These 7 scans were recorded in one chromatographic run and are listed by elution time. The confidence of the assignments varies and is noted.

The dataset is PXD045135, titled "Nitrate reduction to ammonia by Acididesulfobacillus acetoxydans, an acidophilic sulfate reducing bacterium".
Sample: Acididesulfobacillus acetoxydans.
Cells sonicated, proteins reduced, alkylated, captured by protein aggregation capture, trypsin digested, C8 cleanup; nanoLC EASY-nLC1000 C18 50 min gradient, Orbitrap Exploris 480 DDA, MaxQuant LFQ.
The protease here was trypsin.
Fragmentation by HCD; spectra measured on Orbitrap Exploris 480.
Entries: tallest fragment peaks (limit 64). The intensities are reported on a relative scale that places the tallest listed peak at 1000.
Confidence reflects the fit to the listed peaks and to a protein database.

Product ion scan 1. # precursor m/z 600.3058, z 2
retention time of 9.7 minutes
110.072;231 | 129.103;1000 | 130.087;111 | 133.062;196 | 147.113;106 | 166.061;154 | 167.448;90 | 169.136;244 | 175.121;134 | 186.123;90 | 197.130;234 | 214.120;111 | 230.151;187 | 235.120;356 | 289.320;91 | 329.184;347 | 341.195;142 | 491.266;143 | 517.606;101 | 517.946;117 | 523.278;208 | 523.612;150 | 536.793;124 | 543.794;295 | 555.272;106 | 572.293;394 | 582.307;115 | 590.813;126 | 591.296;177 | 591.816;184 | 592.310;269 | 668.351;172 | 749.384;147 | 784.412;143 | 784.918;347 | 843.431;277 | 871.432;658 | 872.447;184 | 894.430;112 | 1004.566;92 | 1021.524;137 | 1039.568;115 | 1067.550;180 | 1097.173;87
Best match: no peptide assigned

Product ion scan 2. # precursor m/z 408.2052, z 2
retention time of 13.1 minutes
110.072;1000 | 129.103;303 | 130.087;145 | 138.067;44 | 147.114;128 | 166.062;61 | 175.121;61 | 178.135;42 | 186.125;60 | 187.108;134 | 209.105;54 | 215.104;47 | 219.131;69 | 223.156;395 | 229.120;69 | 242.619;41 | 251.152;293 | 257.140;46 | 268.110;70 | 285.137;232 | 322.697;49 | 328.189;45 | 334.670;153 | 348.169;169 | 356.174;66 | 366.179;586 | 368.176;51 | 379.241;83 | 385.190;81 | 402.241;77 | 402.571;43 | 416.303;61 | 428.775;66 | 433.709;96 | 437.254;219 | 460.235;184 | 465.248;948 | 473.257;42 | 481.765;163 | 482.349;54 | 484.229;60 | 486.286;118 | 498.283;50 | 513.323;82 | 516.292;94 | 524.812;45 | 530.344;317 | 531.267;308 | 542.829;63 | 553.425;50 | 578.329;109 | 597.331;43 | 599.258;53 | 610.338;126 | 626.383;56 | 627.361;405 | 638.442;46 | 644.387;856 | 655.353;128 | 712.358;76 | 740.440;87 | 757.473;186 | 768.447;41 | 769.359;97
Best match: unidentified
Some peaks fit a peptide that may have been co-isolated: HIDVLNNRLK/3 at m/z 407.91, with 147.114 [y1]; 251.152 [b2]; 366.179 [b3]; 465.248 [b4]; 530.344 [y4]; 578.329 [b5]; 644.387 [y5]; 757.473 [y6]

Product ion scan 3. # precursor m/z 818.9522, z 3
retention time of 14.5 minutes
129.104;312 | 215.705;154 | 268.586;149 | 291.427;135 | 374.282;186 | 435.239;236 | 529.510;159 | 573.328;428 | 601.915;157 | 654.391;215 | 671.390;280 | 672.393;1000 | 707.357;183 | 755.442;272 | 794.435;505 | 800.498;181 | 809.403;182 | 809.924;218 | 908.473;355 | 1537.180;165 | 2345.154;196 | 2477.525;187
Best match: none found

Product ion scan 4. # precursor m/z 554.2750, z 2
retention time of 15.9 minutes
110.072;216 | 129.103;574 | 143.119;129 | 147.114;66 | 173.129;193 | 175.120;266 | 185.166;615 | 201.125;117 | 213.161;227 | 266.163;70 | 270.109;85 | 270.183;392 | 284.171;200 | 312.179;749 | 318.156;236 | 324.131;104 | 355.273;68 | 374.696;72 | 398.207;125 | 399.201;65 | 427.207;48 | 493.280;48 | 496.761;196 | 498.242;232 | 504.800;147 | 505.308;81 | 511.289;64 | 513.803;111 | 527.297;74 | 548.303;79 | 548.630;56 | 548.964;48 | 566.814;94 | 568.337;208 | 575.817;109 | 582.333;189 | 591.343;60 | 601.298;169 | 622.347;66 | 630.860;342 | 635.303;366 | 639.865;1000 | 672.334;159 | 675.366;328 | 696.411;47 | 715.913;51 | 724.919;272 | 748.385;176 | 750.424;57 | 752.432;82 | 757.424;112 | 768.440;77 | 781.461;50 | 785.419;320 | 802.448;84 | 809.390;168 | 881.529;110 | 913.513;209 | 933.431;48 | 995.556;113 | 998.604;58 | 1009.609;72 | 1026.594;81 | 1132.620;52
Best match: unknown
Some peaks fit a peptide that may have been co-isolated: SLREDALKLHADHR/3 at m/z 554.30, with 175.120 [y1]; 201.125 [b2]; 312.179 [y2]; 427.207 [y3]; 498.242 [y4]; 601.298 [b5]; 635.303 [y5]; 672.334 [b6]; 748.385 [y6]; 785.419 [b7]; 913.513 [b8]; 1026.594 [b9]

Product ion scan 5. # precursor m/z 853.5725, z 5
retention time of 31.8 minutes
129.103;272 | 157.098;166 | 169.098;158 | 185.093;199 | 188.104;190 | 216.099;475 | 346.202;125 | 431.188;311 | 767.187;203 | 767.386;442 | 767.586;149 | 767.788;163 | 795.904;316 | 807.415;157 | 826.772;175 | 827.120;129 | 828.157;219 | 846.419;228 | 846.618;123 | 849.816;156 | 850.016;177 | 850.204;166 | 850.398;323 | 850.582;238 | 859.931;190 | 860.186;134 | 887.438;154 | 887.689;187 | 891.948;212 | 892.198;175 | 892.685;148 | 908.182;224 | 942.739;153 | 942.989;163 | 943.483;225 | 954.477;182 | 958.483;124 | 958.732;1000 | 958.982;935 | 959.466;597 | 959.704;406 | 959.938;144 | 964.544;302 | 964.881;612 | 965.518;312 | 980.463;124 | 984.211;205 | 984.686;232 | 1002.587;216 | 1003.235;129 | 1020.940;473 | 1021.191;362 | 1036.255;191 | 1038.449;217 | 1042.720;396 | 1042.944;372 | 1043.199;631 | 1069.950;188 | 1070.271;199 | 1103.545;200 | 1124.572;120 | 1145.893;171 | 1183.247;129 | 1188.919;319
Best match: unidentified

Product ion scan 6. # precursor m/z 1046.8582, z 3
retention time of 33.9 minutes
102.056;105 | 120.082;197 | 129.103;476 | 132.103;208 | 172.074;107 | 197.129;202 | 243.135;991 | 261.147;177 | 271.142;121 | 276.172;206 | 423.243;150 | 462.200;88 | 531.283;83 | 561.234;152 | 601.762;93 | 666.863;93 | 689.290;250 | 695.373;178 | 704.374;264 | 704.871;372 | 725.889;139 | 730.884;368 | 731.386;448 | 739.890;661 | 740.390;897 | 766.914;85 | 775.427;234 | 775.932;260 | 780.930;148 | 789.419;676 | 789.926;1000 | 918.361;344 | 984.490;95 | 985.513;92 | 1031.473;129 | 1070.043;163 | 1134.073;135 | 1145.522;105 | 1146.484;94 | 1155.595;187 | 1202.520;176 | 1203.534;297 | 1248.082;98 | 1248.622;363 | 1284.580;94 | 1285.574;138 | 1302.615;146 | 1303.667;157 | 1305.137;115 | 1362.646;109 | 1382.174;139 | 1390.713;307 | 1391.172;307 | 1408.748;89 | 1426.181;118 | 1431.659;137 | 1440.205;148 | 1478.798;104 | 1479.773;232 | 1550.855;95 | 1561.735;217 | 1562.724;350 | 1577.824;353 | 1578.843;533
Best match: TVVESGRMIAGHLQEVNQATHAMRSGTEK at M+1 (0.15) / DLPAVGDVNITGIVNVGGFMEYM(+15.99)VLQNTR (0.15) / DLPAVGDVNITGIVNVGGFM(+15.99)EYMVLQNTR (0.10)
Peak labels for the first candidate: 102.056 [E immonium]; 129.103 [y1-H2O]; 731.386 [b14-H2O²⁺]; 740.390 [b14²⁺]; 1479.773 [b14]

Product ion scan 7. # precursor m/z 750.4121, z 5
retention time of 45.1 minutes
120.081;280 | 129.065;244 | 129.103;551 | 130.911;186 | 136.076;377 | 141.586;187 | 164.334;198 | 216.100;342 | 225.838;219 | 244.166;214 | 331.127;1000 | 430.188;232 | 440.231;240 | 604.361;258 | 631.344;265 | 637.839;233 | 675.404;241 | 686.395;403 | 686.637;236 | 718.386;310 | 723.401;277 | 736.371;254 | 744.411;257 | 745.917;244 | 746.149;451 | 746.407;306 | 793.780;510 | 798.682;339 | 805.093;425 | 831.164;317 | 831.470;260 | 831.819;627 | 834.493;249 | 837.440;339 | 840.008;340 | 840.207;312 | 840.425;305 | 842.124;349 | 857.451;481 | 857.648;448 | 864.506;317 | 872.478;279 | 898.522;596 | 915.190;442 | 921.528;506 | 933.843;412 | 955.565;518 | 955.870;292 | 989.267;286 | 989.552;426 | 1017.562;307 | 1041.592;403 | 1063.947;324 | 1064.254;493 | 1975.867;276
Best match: not identified